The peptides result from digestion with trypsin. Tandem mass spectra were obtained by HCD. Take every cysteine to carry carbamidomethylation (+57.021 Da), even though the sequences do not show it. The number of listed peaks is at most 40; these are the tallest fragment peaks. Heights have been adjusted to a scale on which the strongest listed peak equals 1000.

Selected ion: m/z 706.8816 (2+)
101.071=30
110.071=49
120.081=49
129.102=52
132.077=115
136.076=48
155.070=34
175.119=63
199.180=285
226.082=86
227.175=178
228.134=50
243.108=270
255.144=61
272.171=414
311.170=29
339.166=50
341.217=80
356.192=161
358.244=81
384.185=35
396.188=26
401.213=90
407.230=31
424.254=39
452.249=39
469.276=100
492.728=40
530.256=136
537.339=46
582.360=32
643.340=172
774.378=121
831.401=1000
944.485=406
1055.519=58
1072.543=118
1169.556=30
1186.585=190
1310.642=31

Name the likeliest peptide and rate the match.
LLNQLGMIEEPR, firm

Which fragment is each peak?
101.071,immonium Q
175.119,y1
199.180,a2
227.175,b2
228.134,internal LN
243.108,internal NQ
255.144,y2-NH3
272.171,y2
341.217,b3
356.192,internal LNQ
384.185,y3-NH3
401.213,y3
452.249,b4-NH3
469.276,b4
530.256,y4
582.360,b5
643.340,y5
774.378,y6
831.401,y7
944.485,y8
1055.519,y9-NH3
1072.543,y9
1169.556,y10-NH3
1186.585,y10

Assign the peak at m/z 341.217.
m/z: 341.217 | Ion: b3 | Description: the first 3 residues (LLN), charge 1+

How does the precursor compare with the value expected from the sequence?
Error in ppm: -0.5 (calculated m/z 706.8819).